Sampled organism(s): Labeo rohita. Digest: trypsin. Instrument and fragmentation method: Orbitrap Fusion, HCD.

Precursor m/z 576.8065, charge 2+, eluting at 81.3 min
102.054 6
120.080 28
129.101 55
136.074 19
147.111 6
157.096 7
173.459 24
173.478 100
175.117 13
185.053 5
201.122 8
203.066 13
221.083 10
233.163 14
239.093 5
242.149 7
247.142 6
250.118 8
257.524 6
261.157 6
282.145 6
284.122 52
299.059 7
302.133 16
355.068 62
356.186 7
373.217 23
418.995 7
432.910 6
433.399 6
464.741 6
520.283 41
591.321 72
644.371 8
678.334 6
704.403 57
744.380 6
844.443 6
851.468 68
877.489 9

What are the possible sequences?
DSVFLAFPTR
Probability: 0.99

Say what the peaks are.
591.32	y5
851.47	y7
704.40	y6
284.12	b3-H2O
520.28	y4
120.08	F immonium
373.22	y3
302.13	b3
233.16	internal-FL-CO
175.12	y1
203.07	b2
356.19	y3-NH3
261.16	internal-FL
247.14	internal-VF
185.05	b2-H2O

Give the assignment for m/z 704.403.
Identity of m/z 704.403: y6 - the last 6 residues (LAFPTR), charge 1+.